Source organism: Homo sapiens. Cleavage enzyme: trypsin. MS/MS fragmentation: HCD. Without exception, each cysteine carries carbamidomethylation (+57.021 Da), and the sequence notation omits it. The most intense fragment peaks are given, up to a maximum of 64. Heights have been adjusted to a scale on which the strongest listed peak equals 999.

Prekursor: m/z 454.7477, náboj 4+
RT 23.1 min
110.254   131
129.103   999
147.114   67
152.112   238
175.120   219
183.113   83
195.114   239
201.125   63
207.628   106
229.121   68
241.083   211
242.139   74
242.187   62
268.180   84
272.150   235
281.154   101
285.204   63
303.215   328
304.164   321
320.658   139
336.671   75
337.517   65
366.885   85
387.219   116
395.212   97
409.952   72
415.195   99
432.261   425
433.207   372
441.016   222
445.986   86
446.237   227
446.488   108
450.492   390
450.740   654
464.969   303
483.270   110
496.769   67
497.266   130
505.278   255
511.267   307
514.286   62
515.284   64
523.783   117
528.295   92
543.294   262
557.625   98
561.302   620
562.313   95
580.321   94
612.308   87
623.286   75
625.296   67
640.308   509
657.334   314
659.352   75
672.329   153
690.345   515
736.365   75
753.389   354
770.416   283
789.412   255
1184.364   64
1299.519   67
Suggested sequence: KRNEELKEVEEERK
Match confidence: 99%
Mods: none
Explained intensity: 69%
Bonds covered: 10 of 13
Source protein: DNA repair protein RAD50 (RAD50, Q92878)
Taxon: Homo sapiens
Observed mass: 1814.962 Da
Fragment assignments: 129.10 y1-H2O+, 147.11 y1+, 152.11 y2++, 201.13 internal-EV-CO, 207.63 y3-H2O++, 229.12 internal-EV, 242.19 internal-LK, 268.18 b2-NH3+, 272.15 y4-H2O++, 281.15 y4++, 285.20 b2+, 303.22 y2+, 320.66 b5-NH3++, 336.67 y5-H2O++, 387.22 y9+++, 395.21 y6++, 415.20 internal-EER, 432.26 y3+, 450.49 prec-NH3++++, 450.74 prec-NH3++++ isotope, 505.28 b8-H2O++, 511.27 y12+++, 514.29 b8++, 523.78 y8++, 528.30 b4+, 543.29 y4-H2O+, 561.30 y4+, 580.32 y9++, 640.31 b5-NH3+, 657.33 b5+, 672.33 y5-H2O+, 690.35 y5+, 753.39 b6-NH3+, 770.42 b6+, 789.41 y6+